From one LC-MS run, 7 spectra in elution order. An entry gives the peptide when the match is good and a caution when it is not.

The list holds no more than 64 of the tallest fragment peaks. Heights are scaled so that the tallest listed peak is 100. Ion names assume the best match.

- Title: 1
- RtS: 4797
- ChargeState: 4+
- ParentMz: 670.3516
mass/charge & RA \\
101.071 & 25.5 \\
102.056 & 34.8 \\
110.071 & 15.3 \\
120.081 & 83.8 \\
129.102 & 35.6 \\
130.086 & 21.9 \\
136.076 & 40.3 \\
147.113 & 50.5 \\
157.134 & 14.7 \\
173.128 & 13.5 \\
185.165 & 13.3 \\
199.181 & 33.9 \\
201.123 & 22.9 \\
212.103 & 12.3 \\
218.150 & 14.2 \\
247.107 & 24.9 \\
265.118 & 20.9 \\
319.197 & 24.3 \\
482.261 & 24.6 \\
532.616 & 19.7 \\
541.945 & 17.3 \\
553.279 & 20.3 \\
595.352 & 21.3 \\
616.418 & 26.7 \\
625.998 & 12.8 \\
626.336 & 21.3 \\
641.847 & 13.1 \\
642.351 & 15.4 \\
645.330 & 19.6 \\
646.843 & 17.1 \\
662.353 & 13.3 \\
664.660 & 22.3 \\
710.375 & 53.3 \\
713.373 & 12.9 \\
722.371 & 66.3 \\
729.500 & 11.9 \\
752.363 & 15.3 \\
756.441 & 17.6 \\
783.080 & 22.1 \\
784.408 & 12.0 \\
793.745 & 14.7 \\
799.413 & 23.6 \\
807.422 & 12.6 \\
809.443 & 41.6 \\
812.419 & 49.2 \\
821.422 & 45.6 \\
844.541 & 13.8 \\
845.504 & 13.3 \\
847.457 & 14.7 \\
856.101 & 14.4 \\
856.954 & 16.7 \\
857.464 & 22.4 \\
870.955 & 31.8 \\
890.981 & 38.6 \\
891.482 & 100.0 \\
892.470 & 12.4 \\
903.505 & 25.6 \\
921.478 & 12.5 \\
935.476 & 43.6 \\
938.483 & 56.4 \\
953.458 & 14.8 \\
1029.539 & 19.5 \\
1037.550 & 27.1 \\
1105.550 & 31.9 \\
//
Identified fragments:
102.056 immonium E
129.102 y1-H2O
130.086 y1-NH3
136.076 immonium Y
147.113 y1
201.123 y2-NH3
212.103 int NP
218.150 y2
247.107 int YT-H2O
265.118 int YT
319.197 y3
482.261 y4
710.375 y6
722.371 b12++
783.080 y21+++
809.443 y7
812.419 b14-H2O++
821.422 b14++
870.955 b15++
935.476 b16++
938.483 y8
1029.539 b8
1037.550 y9
Best candidate: IW(diox)AREILDSRGNPTVEVDLYTAK
Estimated confidence: 85%
Alternative assignments: none of these 15%
Molecular formula: C118H188N32O39 | Calculated mass: 2677.3711 Da | Neutral mass: 2677.377 Da | Order not fixed by the main ion series: I1-W2, A3-D8, S9-N12, P13-T14, D18-L19

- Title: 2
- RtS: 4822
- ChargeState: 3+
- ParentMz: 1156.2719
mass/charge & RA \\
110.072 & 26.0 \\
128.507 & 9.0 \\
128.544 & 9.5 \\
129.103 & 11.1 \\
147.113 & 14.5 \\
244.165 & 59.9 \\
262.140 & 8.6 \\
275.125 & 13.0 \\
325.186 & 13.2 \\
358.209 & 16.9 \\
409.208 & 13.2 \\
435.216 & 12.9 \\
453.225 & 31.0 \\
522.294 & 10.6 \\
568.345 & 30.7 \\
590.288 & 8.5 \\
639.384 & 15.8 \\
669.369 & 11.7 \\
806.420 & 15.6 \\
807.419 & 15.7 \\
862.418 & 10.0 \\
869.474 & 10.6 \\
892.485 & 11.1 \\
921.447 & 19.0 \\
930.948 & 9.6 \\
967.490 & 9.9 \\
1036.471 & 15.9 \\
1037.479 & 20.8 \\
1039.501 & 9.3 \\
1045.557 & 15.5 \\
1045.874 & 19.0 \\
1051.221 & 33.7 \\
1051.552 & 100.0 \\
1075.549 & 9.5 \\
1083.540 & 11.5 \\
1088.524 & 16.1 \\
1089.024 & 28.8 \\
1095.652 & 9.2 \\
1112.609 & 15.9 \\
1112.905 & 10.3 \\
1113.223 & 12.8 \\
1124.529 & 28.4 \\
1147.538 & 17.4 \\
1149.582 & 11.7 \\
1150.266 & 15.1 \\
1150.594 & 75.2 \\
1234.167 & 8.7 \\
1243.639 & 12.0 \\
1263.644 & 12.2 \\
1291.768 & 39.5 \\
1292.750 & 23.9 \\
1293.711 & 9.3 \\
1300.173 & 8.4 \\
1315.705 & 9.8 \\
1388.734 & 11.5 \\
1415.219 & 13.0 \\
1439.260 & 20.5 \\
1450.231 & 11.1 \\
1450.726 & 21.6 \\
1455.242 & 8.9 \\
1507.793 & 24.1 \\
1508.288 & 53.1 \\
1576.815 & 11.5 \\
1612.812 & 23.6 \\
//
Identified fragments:
110.072 immonium H
129.103 y1-H2O
147.113 y1
244.165 y2
325.186 int PLN
358.209 y3
435.216 b3-H2O
453.225 b3
568.345 y5
590.288 b4
639.384 y6
869.474 y8
892.485 y16++
1051.221 y27+++
1051.552 y27+++ M+1
1088.524 b17++
1089.024 b17++ M+1
1095.652 y10
1150.266 parent-H2O+++
1150.594 parent-NH3+++
1291.768 y12
1388.734 y24++
1439.260 y25++
1450.231 b24++
1450.726 b24++ M+1
1507.793 y26++
1508.288 y26++ M+1
1612.812 b12
Best candidate: IW(ox)HHTFYNELRVAPEEHPVLLTEAPLNPK
Estimated confidence: 25%
Alternative assignments: IWH(ox)HTFYNELRVAPEEHPVLLTEAPLNPK 15%; none of these 60%
The peaks do not settle the modification site.
Neutral mass: 3465.794 Da

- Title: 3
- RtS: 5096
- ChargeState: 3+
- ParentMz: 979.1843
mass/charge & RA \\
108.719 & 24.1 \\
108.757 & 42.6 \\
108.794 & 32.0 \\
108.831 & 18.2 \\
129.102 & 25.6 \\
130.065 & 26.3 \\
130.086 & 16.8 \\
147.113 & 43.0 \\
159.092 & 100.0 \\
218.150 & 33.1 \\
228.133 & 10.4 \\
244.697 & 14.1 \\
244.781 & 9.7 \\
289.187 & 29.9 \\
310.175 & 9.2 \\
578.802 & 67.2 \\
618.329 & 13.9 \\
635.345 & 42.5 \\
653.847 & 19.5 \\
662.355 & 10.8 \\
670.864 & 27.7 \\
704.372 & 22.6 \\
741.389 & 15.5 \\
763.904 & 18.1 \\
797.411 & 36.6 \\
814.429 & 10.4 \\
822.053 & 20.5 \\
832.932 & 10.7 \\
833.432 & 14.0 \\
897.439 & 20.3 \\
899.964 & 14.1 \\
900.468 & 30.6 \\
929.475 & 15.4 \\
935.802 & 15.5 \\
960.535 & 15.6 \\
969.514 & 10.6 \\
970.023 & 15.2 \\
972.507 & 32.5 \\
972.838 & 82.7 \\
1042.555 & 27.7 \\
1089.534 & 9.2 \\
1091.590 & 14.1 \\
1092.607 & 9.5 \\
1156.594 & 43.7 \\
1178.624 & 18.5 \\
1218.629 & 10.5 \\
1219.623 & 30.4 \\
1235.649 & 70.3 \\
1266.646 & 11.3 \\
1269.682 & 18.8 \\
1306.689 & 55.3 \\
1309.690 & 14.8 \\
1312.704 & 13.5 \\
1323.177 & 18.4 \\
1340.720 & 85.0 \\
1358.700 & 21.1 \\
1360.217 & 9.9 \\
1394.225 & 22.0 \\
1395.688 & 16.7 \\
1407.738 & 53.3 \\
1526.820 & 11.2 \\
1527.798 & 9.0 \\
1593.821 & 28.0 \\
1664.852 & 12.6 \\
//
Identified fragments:
129.102 y1-H2O
130.086 y1-NH3
147.113 y1
159.092 immonium W
218.150 y2
228.133 int IN
289.187 y3
578.802 b10++
618.329 y12++
635.345 b11++
653.847 y13++
662.355 b12-NH3++
670.864 b12++
704.372 y14++
741.389 b6
763.904 b13++
797.411 y15++
814.429 b14++
832.932 y16++
833.432 y16++ M+1
929.475 b8
960.535 y9-NH3
972.507 parent-H2O+++
972.838 parent-NH3+++
1042.555 b9
1091.590 y10
1156.594 b10
1178.624 y11
1218.629 y12-NH3
1219.623 y12-NH3 M+1
1235.649 y12
1266.646 b23++
1269.682 b11
1306.689 y13
1323.177 b24++
1340.720 b12
1358.700 b25++
1394.225 b26++
1407.738 y14
1593.821 y15
1664.852 y16
Best candidate: VNERIETSINLAWTAGSNNTRFGIAAK picked at isotope +2
Estimated confidence: 99%
Molecular formula: C127H205N39O41 | Calculated mass: 2932.5155 Da | Neutral mass: 2934.531 Da (M+2 peak) | Order not fixed by the main ion series: V1-E6, T7-S8, N18-G23

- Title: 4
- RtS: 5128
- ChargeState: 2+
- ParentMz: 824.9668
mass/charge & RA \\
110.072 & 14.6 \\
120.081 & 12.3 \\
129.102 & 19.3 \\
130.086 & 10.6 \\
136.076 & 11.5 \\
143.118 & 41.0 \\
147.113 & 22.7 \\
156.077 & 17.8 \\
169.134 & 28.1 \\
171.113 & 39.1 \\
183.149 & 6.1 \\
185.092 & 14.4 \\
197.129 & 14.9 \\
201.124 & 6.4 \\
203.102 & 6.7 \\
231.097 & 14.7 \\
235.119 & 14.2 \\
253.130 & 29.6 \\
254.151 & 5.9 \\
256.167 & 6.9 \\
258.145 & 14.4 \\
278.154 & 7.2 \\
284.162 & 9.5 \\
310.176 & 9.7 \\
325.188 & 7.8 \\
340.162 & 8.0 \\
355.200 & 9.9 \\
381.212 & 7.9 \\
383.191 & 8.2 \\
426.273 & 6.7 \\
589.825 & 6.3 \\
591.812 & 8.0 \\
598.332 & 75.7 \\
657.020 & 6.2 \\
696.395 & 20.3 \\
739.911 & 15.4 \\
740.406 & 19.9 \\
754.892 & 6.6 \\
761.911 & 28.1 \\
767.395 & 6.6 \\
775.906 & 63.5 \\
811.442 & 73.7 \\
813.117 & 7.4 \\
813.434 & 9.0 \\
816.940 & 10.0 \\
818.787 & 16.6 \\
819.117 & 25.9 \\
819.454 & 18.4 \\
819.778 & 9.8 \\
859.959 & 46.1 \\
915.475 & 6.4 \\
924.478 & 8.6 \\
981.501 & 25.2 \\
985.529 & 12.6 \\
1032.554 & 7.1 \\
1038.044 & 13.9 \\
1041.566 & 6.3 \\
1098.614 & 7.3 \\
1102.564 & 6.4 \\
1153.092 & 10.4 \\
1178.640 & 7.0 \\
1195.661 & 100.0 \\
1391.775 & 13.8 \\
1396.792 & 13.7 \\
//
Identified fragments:
110.072 immonium H
136.076 immonium Y
143.118 a2
156.077 y1
169.134 int PV-CO
171.113 b2
185.092 int SP
197.129 int PV
201.124 int IS
235.119 y2-H2O
253.130 y2
258.145 b3
284.162 int SPV
325.188 int PIN
340.162 y3
355.200 b4
381.212 int SPVP
589.825 y10-NH3++
598.332 y10++
696.395 y12++
739.911 y13++
740.406 y13++ M+1
985.529 y8
1098.614 y9
1178.640 y10-NH3
1195.661 y10
1391.775 y12
1396.792 b13
Best candidate: GISPVPINLRVYSPH
Estimated confidence: 99%
Molecular formula: C76H121N21O20 | Calculated mass: 1647.9097 Da | Neutral mass: 1647.919 Da | Order not fixed by the main ion series: G1-I2, N8-Y12

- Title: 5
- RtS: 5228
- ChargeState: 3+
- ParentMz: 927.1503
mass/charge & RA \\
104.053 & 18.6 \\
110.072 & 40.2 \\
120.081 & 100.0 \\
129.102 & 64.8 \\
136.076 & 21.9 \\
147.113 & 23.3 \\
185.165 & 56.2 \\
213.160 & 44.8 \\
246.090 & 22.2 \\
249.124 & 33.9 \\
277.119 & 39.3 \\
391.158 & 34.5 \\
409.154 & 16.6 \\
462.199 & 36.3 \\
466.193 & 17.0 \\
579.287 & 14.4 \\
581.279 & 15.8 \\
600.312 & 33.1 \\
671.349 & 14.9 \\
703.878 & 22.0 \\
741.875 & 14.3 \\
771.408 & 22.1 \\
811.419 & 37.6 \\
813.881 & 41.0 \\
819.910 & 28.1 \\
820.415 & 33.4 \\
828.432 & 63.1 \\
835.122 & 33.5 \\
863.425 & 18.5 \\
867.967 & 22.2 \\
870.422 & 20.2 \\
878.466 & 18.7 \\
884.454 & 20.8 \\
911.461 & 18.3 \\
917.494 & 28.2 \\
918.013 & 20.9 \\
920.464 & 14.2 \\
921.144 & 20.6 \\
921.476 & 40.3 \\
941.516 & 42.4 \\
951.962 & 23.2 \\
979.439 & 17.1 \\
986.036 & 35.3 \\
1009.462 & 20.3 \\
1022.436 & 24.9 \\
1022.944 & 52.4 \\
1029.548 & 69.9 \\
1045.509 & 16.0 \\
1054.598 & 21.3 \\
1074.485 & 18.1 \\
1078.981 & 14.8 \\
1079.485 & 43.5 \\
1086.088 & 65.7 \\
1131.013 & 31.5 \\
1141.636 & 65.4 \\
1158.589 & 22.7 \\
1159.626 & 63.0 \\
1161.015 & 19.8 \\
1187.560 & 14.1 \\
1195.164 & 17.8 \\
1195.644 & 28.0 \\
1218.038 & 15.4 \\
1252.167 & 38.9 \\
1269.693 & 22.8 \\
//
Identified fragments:
110.072 immonium H
120.081 immonium F
129.102 y1-H2O
147.113 y1
185.165 int VI-CO
213.160 int VI
249.124 a2
277.119 b2
391.158 b3
462.199 b4
703.878 y13++
771.408 y7
811.419 y15++
819.910 b14++
820.415 b14++ M+1
828.432 y8
863.425 b15++
867.967 y16++
911.461 b16-NH3++
917.494 y17++
921.144 parent-H2O+++
921.476 parent-NH3+++
941.516 y9
986.036 y18++
1029.548 y19++
1045.509 b9
1054.598 y10
1086.088 y20++
1141.636 y11
1158.589 b10
1159.626 y21++
1252.167 y23++
1269.693 y12
Best candidate: FENAFLSHVISQHQSLLGNIRSD(-h2o)GK
Estimated confidence: 65%
Alternative assignments: FENAFLSHVISQHQSLLGNIRS(-h2o)DGK 20%
The peaks do not settle the modification site.
Neutral mass: 2778.429 Da

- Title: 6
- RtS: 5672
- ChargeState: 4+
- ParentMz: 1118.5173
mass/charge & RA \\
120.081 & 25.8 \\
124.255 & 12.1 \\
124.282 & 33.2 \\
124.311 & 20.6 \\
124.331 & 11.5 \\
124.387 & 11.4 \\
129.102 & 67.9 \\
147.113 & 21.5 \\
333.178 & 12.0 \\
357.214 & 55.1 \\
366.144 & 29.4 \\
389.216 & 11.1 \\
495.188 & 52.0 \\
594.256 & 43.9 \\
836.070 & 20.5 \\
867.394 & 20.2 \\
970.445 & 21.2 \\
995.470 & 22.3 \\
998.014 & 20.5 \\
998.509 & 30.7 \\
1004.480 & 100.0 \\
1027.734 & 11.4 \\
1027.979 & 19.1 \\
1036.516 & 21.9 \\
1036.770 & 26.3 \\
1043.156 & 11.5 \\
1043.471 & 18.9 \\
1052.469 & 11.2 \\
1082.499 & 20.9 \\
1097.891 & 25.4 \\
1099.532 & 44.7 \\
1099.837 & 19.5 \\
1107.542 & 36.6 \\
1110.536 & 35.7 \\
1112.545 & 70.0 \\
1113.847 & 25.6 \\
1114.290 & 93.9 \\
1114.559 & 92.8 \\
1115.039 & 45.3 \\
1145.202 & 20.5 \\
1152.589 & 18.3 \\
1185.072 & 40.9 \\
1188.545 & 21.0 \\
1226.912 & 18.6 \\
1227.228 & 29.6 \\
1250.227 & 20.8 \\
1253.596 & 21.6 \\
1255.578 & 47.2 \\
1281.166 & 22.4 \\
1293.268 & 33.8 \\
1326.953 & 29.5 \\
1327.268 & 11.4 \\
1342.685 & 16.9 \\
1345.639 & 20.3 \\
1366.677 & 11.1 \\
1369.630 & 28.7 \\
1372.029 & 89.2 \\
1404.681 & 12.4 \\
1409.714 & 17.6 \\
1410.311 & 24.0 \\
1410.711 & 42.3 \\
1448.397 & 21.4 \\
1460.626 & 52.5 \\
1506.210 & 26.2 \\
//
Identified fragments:
120.081 immonium F
129.102 y1-H2O
147.113 y1
366.144 b2
389.216 y4
495.188 b3
594.256 b4
836.070 y22+++
998.014 y17++
998.509 y17++ M+1
1004.480 y27+++
1099.532 y30+++
1110.536 y10-H2O
1145.202 y31+++
1185.072 y21++
1253.596 y22++
1255.578 y34+++
1293.268 y35+++
1369.630 y24-H2O++
1460.626 b12
1506.210 y27++
Best candidate: FW(diox)EVISDEHGIDPTGSYHGDSDLQLERINVYYNEAAGNK
Estimated confidence: 40%
Alternative assignments: none of these 60%
Neutral mass: 4470.040 Da

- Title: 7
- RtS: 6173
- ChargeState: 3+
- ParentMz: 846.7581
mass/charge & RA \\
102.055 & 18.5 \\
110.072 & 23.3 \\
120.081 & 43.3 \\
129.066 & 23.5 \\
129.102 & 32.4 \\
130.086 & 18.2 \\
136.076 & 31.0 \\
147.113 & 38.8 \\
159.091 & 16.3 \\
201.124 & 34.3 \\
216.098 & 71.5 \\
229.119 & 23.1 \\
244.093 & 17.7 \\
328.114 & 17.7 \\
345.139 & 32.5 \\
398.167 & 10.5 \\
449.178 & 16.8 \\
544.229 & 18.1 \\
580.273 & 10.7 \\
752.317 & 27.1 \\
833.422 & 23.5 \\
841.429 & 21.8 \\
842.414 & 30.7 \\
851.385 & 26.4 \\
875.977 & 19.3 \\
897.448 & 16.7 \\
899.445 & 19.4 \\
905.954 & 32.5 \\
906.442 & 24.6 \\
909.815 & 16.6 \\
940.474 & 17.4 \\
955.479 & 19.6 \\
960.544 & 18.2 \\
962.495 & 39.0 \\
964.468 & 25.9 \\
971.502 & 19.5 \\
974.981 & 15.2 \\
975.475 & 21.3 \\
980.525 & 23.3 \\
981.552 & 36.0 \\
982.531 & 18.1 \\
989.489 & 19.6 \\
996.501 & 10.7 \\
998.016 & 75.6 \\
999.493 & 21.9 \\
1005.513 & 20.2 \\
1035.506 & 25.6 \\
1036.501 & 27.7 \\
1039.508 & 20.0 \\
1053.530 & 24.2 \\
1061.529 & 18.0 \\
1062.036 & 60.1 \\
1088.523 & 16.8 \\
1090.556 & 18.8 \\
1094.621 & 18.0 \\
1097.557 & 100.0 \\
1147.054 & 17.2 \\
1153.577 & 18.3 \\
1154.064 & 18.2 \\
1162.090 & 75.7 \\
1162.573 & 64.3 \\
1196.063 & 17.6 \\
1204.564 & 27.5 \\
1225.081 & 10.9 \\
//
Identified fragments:
102.055 immonium E
136.076 immonium Y
159.091 immonium W
216.098 b2
229.119 y2-NH3
244.093 int NE
328.114 b3-NH3
345.139 b3
398.167 b4-H2O
544.229 b5
841.429 y14++
897.448 y15-NH3++
905.954 y15++
962.495 y16++
989.489 y17-NH3++
998.016 y17++
1053.530 y18-NH3++
1062.036 y18++
1097.557 y19++
1147.054 b20++
1153.577 y20-NH3++
1162.090 y20++
Best candidate: TNEAQAIETARAWTRLYAMN(deam)NI
Estimated confidence: 35%
Alternative assignments: none of these 65%
Neutral mass: 2537.252 Da

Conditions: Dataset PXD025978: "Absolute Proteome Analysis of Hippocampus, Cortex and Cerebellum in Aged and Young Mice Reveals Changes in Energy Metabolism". The sample material stems from Mus musculus. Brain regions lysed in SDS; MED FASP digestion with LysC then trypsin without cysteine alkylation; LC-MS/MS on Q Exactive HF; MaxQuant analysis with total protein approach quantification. Digestion was done with trypsin. Setup: Q Exactive HF, HCD.